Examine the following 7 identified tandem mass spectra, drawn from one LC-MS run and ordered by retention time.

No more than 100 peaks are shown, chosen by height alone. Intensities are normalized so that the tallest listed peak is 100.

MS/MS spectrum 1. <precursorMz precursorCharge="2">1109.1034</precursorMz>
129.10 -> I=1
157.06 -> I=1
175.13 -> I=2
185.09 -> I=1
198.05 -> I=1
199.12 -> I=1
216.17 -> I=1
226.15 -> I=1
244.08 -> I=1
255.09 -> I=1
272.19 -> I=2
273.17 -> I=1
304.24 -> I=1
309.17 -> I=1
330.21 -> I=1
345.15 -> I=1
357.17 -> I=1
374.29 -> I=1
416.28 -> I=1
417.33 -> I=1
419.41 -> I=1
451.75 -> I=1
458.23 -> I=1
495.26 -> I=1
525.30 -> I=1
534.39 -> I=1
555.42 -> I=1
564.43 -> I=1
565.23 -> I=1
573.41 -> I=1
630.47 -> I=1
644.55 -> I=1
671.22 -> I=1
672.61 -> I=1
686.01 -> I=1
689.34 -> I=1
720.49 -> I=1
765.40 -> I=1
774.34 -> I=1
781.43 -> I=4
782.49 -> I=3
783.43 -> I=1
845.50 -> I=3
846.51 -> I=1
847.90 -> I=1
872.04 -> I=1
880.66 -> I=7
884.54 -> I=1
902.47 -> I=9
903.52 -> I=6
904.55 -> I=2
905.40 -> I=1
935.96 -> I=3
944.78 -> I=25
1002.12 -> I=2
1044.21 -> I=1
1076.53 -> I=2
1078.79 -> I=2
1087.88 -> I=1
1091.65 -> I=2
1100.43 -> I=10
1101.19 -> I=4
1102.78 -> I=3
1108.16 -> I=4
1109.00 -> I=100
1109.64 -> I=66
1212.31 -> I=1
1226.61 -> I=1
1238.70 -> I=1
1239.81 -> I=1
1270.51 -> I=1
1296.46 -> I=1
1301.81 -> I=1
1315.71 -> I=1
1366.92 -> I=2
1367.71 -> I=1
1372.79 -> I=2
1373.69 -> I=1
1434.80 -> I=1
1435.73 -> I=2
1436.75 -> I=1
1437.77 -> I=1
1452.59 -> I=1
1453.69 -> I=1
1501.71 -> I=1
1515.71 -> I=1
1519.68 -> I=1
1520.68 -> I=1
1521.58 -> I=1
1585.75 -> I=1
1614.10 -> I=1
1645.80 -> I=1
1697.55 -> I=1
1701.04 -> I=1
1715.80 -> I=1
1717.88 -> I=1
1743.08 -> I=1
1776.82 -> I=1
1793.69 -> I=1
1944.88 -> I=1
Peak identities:
- 175.13: y1
- 845.50: y7
- 880.66: y15^2+
- 944.78: y16^2+
- 1002.12: y17^2+
- 1372.79: b12
- 1434.80: y12-18
- 1435.73: y12-17
- 1239.81: b11-18
- 1100.43: p-18^2+
- 846.51: y7 13C
- 1373.69: b12 13C
- 1436.75: y12-17 13C
First choice: LTDKPPLLIHEDNSARIER
Match probability: 99%
Mods: none; Formula: C96H161N29O31; Calculated monoisotopic mass: 2216.1913 Da; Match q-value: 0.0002

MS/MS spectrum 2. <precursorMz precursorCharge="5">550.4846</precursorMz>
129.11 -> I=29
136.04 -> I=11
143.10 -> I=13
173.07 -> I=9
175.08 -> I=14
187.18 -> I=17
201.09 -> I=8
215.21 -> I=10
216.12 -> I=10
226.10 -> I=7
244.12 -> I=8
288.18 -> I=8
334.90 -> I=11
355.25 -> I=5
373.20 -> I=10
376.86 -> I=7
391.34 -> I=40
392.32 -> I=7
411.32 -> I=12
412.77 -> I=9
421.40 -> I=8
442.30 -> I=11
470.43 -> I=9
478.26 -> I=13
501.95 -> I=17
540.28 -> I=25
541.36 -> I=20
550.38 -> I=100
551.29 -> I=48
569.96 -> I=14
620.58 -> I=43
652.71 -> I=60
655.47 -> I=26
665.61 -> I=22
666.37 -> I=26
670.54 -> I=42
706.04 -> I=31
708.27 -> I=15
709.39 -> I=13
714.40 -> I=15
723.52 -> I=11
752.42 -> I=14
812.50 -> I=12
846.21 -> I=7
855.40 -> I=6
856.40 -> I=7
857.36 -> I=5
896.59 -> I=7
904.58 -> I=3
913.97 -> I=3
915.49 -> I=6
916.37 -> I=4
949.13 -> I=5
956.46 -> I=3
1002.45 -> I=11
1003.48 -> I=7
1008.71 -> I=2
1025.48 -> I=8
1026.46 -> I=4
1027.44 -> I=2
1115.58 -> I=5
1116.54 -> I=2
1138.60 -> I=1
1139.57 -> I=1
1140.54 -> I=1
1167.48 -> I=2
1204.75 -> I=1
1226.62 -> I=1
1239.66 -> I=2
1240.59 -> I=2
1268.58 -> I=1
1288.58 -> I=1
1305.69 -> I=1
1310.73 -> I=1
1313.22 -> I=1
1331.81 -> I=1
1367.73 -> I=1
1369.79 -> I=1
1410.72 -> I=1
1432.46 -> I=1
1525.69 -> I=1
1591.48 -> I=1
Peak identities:
- 175.08: y1
- 411.32: y3
- 540.28: y4
- 391.34: y6^2+
- 896.59: y7
- 1025.48: y8
- 1138.60: y9
- 1239.66: y10
- 620.58: y10^2+
- 723.52: y18^3+
- 143.10: b2
- 655.47: b12^2+
- 1410.72: b13
- 706.04: b13^2+
- 1008.71: y8-17
- 334.90: b7^2+ or y5^2+
- 1026.46: y8 13C
First choice: AAATEHSQRELDTVTLEDIKEHVR
Match probability: 98%
Mods: none; Formula: C115H190N36O42; Calculated monoisotopic mass: 2747.3838 Da; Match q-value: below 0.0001

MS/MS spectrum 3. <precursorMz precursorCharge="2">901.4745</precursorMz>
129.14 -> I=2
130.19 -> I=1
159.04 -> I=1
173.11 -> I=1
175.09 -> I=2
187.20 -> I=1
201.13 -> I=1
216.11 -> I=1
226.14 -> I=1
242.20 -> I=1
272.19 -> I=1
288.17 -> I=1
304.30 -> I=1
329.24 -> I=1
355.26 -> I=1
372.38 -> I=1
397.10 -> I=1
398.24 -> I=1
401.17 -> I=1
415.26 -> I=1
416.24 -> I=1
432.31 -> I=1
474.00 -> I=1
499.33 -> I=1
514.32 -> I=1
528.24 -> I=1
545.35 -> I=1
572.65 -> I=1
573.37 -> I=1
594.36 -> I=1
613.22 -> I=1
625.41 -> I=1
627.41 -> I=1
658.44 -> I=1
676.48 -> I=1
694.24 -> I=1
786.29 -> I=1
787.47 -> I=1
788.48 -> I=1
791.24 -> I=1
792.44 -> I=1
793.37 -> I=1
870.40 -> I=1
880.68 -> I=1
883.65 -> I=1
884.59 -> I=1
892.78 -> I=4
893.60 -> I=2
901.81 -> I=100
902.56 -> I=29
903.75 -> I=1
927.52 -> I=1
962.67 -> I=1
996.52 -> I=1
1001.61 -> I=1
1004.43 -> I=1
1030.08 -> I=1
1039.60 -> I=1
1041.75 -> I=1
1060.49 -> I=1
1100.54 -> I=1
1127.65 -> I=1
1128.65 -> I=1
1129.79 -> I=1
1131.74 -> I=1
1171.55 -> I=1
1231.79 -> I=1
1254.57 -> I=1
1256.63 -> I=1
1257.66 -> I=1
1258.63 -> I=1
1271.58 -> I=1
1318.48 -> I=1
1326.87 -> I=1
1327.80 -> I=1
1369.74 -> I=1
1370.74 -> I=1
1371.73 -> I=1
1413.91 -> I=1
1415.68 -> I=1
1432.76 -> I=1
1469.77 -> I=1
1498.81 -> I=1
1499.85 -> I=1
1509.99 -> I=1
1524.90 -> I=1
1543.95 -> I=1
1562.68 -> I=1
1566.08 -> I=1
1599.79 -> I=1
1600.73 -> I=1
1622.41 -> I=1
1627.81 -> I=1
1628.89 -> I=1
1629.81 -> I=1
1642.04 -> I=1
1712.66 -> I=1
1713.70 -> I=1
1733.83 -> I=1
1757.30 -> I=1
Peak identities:
- 175.09: y1
- 304.30: y2
- 432.31: y3
- 545.35: y4
- 572.65: y9^2+
- 201.13: b2
- 288.17: b3
- 416.24: b4
- 658.44: b6
- 1257.66: b11
- 1370.74: b12
- 1498.81: b13
- 1627.81: b14
- 415.26: y3-17
- 528.24: y4-17
- 927.52: y7-17
- 1039.60: y8-18
- 1256.63: y10-17
- 1369.74: y11-17
- 398.24: b4-18
- 173.11: a2
- 892.78: p-18^2+
- 1258.63: b11 13C
- 1371.73: b12 13C
- 1628.89: b14 13C
First choice: SISQLESLNRELQER
Match probability: 95%
Mods: none; Formula: C74H128N24O28; Calculated monoisotopic mass: 1800.9330 Da; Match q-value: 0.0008

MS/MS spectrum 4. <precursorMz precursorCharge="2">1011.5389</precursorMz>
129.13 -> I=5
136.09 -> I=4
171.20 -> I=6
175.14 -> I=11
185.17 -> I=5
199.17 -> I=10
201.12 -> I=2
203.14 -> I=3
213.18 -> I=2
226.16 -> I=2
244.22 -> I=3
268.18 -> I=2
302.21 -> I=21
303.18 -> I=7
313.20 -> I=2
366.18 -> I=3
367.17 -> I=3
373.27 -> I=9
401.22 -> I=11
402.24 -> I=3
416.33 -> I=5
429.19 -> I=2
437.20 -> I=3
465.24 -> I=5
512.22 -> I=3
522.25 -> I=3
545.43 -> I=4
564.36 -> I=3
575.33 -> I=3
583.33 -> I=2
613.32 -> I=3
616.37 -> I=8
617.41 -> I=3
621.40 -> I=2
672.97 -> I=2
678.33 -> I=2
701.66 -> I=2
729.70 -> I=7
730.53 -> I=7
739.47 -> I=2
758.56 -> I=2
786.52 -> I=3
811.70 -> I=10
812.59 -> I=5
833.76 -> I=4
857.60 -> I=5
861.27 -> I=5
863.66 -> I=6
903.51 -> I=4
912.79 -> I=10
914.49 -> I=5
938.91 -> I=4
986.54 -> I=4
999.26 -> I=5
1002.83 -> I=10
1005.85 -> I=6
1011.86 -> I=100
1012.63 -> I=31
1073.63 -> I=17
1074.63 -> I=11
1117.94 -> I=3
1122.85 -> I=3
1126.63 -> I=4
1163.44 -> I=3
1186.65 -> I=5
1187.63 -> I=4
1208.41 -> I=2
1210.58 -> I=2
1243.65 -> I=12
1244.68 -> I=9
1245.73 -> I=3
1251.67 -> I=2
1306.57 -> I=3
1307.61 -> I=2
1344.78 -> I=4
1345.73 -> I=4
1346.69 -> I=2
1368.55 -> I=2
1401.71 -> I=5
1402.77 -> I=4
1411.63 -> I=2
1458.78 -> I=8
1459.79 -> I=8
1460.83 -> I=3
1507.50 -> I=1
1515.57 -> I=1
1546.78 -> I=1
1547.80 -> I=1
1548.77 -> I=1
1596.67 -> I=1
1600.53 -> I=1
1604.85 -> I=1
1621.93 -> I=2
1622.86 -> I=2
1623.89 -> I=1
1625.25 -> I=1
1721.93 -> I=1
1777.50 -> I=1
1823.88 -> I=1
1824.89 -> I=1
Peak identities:
- 175.14: y1
- 416.33: y3
- 545.43: y4
- 616.37: y5
- 857.60: y7
- 986.54: y8
- 1073.63: y9
- 1186.65: y10
- 1243.65: y11
- 1344.78: y12
- 672.97: y12^2+
- 1401.71: y13
- 701.66: y13^2+
- 1458.78: y14
- 1621.93: y15
- 811.70: y15^2+
- 861.27: y16^2+
- 912.79: y17^2+
- 199.17: b2
- 302.21: b3
- 401.22: b4
- 564.36: b5
- 621.40: b6
- 678.33: b7
- 1604.85: y15-17
- 171.20: a2
- 373.27: a4
- 1002.83: p-18^2+
- 136.09: imm. Y
- 402.24: b4 13C
- 617.41: y5 13C
- 1074.63: y9 13C
- 1187.63: y10 13C
- 1244.68: y11 13C
- 1345.73: y12 13C
- 1402.77: y13 13C
- 1622.86: y15 13C
First choice: VVCVYGGTGISEQIAELKR
Match probability: 99%
Mods: none; Formula: C88H148N24O28S; Calculated monoisotopic mass: 2021.0616 Da; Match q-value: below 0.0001

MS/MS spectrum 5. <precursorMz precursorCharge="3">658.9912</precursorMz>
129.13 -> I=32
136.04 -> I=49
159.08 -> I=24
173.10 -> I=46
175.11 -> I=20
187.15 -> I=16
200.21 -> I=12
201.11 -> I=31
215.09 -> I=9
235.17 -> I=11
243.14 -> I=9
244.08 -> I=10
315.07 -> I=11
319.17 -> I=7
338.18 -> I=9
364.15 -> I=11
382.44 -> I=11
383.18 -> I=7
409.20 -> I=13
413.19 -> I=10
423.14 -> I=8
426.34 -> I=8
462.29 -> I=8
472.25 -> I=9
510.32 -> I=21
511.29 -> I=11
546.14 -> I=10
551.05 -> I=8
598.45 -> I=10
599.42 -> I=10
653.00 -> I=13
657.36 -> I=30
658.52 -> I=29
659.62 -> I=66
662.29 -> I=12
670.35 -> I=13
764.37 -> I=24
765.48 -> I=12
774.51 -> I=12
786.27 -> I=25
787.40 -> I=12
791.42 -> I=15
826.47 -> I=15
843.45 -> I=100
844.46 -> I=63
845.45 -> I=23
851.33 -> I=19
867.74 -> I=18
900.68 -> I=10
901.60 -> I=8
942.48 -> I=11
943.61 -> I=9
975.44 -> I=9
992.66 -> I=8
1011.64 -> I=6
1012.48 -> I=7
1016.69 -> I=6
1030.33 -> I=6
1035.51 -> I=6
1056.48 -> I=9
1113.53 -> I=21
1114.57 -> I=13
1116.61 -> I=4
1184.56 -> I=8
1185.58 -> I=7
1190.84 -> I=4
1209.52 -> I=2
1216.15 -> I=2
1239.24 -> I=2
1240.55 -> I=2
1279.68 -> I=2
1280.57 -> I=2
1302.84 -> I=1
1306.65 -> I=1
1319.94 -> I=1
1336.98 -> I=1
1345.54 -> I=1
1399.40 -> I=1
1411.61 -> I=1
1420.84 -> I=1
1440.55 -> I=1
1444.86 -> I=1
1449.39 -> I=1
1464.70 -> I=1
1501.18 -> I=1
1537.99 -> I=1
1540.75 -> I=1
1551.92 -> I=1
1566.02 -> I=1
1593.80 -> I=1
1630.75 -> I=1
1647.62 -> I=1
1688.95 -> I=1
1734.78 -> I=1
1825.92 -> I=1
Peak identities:
- 175.11: y1
- 338.18: y2
- 409.20: y3
- 510.32: y4
- 786.27: y6
- 843.45: y7
- 942.48: y8
- 1056.48: y9
- 1113.53: y10
- 1184.56: y11
- 1411.61: y13
- 1540.75: y14
- 201.11: b2
- 364.15: b3
- 791.42: b7
- 1279.68: y12-18
- 1280.57: y12-17
- 173.10: a2
- 653.00: p-18^3+
- 136.04: imm. Y
- 787.40: y6 13C
- 844.46: y7 13C
- 1185.58: y11 13C
First choice: SLYAENLAGNVGEFTAYR
Match probability: 99%
Mods: none; Formula: C88H131N23O29; Calculated monoisotopic mass: 1973.9483 Da; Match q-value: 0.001

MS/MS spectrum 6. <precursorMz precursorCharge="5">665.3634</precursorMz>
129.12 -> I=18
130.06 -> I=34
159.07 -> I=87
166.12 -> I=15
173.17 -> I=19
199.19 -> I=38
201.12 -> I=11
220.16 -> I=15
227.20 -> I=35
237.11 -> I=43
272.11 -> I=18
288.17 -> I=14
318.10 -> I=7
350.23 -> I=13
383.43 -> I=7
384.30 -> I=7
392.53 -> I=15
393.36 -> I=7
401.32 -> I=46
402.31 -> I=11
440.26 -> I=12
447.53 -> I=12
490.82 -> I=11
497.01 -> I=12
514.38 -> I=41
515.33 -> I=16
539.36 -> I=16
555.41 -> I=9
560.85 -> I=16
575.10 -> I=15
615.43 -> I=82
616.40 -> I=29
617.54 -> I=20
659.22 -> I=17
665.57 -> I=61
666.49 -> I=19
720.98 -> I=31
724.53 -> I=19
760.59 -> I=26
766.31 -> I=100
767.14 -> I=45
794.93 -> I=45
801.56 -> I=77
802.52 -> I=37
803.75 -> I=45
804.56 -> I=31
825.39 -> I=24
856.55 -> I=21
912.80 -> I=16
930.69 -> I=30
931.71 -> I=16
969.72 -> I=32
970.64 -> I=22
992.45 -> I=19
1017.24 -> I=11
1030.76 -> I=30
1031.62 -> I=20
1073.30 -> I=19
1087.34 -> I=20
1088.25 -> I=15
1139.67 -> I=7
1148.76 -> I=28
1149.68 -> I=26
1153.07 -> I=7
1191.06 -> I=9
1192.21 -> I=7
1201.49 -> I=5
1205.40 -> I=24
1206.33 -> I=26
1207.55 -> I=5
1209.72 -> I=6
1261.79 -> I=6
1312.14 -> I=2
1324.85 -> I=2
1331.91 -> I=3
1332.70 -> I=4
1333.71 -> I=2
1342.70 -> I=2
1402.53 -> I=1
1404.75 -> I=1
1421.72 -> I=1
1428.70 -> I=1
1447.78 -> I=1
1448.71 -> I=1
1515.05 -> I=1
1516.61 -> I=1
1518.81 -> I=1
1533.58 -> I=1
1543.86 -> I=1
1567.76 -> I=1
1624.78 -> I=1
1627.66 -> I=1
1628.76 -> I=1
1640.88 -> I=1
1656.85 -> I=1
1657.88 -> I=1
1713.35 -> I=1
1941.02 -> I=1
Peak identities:
- 288.17: y2
- 401.32: y3
- 201.12: y3^2+
- 514.38: y4
- 615.43: y5
- 801.56: y6
- 237.11: b2
- 350.23: b3
- 560.85: b10^2+
- 1332.70: b12
- 724.53: b13^2+
- 1148.76: b21^2+
- 766.31: b21^3+
- 1205.40: b22^2+
- 803.75: b22^3+
- 1261.79: b23^2+
- 383.43: y3-18
- 384.30: y3-17
- 220.16: b2-17
- 1139.67: b21-18^2+
- 159.07: imm. W
- 402.31: y3 13C
- 515.33: y4 13C
- 616.40: y5 13C
- 802.52: y6 13C
- 1333.71: b12 13C
First choice: VHLENMGSHDIVDGNHRLTLGLIWTIILR
Match probability: 99%
Mods: none; Formula: C148H240N44O41S; Calculated monoisotopic mass: 3321.7768 Da; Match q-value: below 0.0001

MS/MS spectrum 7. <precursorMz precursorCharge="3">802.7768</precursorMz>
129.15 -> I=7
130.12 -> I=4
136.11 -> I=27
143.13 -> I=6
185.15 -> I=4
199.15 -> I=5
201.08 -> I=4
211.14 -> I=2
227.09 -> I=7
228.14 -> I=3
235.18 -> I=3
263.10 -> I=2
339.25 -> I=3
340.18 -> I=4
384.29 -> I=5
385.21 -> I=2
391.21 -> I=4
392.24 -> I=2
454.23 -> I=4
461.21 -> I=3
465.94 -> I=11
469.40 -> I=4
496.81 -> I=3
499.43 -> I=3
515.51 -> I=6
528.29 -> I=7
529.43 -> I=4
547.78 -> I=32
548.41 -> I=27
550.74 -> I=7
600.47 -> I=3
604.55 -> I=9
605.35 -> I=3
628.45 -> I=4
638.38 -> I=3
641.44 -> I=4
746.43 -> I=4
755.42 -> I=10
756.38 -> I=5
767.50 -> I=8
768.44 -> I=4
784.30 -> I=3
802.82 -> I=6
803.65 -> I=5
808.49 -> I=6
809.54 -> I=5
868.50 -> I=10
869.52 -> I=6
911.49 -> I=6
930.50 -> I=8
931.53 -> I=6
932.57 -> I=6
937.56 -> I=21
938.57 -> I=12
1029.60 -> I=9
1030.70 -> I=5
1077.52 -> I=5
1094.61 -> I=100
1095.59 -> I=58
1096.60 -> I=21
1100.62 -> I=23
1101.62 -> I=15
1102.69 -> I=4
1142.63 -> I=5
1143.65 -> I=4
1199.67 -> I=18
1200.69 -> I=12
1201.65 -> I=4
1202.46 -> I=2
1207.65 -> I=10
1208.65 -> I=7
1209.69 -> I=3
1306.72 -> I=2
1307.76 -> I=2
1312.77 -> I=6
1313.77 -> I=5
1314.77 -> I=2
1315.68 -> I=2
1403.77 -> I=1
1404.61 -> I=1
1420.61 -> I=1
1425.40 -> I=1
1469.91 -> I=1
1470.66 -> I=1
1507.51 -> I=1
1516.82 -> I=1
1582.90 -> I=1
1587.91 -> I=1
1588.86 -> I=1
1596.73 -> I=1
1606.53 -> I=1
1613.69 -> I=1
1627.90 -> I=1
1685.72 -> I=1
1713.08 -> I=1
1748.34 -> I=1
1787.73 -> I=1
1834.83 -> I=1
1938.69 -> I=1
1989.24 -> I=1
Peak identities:
- 391.21: y3
- 528.29: y4
- 641.44: y5
- 755.42: y6
- 868.50: y7
- 499.43: y8^2+
- 1094.61: y9
- 547.78: y9^2+
- 1207.65: y10
- 604.55: y10^2+
- 1306.72: y11
- 1469.91: y12
- 808.49: b8
- 937.56: b9
- 469.40: b9^2+
- 1100.62: b10
- 550.74: b10^2+
- 1199.67: b11
- 600.47: b11^2+
- 1312.77: b12
- 1077.52: y9-17
- 143.13: a2
- 136.11: imm. Y
- 756.38: y6 13C
- 869.52: y7 13C
- 938.57: b9 13C
- 1095.59: y9 13C
- 1101.62: b10 13C
- 1200.69: b11 13C
- 1208.65: y10 13C
- 1307.76: y11 13C
- 1313.77: b12 13C
First choice: GLPLKDALEYVIPELNIHCLR
Match probability: 99%
Mods: none; Formula: C110H180N28O30S; Calculated monoisotopic mass: 2405.3141 Da; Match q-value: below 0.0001

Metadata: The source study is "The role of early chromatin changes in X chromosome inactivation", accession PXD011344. The sample under study is from Mus musculus. The study examines the order of chromatin and transcription changes during X chromosome loss of activity, induced by doxycycline-driven Xist expression in female mouse embryonic stem cells. To find HDAC3 interaction partners, anti-FLAG immunoprecipitations from endogenously 3xFLAG-tagged HDAC3 cells were compared with untagged parental cells by label-free mass spectrometry, in five replicates each. Recorded for this sample: strain: TX1072 female embryonic stem cell line or derived clone; material: embryonic stem cell nuclear extract; extract: anti-FLAG immunoprecipitation, on-bead digest. Protease for the digest: trypsin. Instrument: Orbitrap Fusion (fragmentation by HCD). Fragment m/z values are accurate only to about 0.5.